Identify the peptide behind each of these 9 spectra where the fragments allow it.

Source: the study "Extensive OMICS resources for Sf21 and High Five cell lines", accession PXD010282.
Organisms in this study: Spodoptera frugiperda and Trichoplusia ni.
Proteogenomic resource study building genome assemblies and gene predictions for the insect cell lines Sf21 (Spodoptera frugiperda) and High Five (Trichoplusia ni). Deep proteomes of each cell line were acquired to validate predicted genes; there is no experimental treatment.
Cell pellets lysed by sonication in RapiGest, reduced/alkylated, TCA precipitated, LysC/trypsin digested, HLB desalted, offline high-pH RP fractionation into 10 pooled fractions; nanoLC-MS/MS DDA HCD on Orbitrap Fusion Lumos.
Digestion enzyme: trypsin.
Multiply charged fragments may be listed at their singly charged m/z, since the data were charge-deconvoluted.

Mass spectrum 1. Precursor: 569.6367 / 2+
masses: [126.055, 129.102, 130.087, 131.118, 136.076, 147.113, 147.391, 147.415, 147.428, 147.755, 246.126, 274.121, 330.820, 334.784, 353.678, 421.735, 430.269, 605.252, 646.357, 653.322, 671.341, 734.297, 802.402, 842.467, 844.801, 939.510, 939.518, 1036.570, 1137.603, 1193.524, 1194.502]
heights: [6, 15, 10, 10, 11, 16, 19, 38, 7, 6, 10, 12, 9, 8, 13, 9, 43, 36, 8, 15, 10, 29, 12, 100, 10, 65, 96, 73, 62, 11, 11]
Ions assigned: none
Best candidate: none found

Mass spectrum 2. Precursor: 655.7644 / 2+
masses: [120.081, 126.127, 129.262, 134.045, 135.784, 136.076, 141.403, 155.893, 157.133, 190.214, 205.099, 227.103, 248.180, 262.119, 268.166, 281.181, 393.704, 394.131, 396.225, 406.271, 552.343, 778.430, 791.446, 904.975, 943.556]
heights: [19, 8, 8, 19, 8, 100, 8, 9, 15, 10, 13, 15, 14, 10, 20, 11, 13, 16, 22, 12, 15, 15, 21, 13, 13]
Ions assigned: none
Best candidate: unidentified

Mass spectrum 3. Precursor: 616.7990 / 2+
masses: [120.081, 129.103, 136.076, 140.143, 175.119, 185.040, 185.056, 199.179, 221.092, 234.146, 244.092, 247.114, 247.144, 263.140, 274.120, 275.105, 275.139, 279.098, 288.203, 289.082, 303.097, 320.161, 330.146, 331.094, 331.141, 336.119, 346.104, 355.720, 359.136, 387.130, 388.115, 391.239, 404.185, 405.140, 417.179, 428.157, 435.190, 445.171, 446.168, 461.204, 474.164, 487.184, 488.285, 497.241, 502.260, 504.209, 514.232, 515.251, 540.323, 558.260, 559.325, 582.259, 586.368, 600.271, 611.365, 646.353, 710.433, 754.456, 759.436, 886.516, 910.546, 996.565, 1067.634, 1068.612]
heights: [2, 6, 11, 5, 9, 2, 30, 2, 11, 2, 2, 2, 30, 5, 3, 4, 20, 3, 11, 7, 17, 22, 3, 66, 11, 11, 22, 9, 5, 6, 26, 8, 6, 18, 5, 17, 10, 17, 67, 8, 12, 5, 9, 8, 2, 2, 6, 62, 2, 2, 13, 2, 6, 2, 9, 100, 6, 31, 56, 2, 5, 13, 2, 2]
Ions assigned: none
Best candidate: no peptide assigned

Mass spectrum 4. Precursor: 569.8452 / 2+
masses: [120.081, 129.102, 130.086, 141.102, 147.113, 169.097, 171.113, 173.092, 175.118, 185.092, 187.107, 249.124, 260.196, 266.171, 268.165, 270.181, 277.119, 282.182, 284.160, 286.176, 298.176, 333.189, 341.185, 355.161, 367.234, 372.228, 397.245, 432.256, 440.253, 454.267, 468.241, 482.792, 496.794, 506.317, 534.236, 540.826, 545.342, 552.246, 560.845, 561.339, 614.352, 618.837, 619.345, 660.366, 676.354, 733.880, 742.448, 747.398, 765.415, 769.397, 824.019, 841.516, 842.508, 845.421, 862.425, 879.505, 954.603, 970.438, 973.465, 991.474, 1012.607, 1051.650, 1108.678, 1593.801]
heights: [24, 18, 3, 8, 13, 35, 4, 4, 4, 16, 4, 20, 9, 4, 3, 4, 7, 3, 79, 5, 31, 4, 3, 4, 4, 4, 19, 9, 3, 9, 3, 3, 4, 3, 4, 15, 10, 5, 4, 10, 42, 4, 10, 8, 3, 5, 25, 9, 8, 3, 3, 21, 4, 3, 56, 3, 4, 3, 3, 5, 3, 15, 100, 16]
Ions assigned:
* 175.118 = y1
* 185.092 = b2
* 284.160 = b3
* 397.245 = b4
* 482.792 = b8^2+
* 560.845 = parent-18^2+
* 614.352 = y4
* 742.448 = y5
* 954.603 = y7
Best candidate: [Acetyl]-AAVIKWRPR (tentative)

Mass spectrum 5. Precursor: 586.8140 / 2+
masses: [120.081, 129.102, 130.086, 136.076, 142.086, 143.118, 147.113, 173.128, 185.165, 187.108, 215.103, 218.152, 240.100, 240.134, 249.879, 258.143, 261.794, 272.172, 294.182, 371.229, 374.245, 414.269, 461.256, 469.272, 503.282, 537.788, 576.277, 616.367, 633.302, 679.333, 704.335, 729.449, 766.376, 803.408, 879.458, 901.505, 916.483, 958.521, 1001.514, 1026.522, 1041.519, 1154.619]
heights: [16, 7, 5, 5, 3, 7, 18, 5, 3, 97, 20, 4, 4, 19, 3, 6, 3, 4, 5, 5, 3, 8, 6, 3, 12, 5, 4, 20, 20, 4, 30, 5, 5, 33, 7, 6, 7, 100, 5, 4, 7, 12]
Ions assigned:
* 129.102 = y1-18
* 130.086 = y1-17
* 147.113 = y1
* 187.108 = a2
* 215.103 = b2
* 503.282 = y4
* 616.367 = y5
* 729.449 = y6
* 901.505 = y8
* 958.521 = y9
Best candidate: DVGGDIIEQVK (fairly confident)
Modified residues: none
Theoretical neutral mass: 1171.6085 Da
Precursor error: +4.2 ppm
Protein: phenylalanine--tRNA ligase (LOC113494235, A0A7E5VJ13)
Position in protein: 379-389

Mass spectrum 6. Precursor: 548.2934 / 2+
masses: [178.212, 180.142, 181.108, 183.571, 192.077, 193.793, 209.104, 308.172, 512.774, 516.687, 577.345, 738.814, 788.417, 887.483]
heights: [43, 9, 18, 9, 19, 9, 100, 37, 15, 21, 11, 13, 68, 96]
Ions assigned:
* 181.108 = a2
* 209.104 = b2
* 308.172 = b3
* 512.774 = y9^2+
* 788.417 = y7
* 887.483 = y8
Best candidate: AHVVENGLEK (fairly confident)
Modified residues: none
Theoretical neutral mass: 1094.5720 Da
Precursor error: +0.2 ppm
Protein: ADP-ribosyl cyclase/cyclic ADP-ribose hydrolase (LOC113505767, A0A7E5WU66)
Position in protein: 624-633

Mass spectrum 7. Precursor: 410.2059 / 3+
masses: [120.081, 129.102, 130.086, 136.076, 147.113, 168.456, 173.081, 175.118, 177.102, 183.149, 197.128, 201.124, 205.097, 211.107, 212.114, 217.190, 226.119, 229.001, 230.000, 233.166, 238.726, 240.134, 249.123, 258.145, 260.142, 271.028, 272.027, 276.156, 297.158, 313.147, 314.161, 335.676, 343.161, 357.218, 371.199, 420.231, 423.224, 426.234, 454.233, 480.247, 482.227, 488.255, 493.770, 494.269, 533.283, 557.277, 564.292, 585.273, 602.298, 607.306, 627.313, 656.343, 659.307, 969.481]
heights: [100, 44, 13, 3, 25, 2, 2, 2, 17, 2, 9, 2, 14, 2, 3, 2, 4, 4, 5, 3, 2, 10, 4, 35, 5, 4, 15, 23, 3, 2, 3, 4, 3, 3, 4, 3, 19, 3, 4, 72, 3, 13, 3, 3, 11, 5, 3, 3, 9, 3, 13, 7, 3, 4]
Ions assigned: none
Best candidate: unassigned

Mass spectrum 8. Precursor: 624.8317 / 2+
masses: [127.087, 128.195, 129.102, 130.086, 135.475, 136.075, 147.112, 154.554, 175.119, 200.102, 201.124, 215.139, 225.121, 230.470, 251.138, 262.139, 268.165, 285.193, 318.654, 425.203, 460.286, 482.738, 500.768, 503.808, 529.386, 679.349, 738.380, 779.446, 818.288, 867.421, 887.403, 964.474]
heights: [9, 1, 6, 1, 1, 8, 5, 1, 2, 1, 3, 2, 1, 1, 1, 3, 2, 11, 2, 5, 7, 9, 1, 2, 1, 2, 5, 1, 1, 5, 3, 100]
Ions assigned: none
Best candidate: not identified

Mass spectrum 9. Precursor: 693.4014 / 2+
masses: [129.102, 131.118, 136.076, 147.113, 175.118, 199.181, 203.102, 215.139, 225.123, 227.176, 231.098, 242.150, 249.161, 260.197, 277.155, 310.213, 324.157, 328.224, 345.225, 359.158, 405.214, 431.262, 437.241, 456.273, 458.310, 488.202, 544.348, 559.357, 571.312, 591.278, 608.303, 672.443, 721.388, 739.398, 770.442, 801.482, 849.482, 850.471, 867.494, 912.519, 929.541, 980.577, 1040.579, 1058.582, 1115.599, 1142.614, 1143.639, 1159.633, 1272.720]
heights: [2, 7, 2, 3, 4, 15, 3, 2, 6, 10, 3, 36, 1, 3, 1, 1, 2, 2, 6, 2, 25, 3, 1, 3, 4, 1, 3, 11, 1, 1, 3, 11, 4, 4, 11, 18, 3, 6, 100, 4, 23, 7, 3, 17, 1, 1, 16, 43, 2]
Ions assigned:
* 175.118 = y1
* 199.181 = a2
* 203.102 = internal TE-28
* 215.139 = internal LT
* 227.176 = b2
* 231.098 = internal TE
* 310.213 = b3-18
* 328.224 = b3
* 345.225 = y3
* 359.158 = internal TEQ
* 456.273 = y8-18^2+
* 458.310 = y4
* 488.202 = internal TEQE
* 559.357 = y5
* 571.312 = y10-18^2+
* 672.443 = y6
* 801.482 = y7
* 912.519 = y8-17
* 929.541 = y8
* 1040.579 = y9-18
* 1058.582 = y9
* 1142.614 = y10-17
* 1159.633 = y10
* 1272.720 = y11
Best candidate: LLTEQELTLGIR (confident)
Modified residues: none
Theoretical neutral mass: 1384.7926 Da
Precursor error: -3.1 ppm
Protein: Probable nucleoporin Nup58 isoform X1 (LOC113500020, A0A7E5W738)
Position in protein: 383-394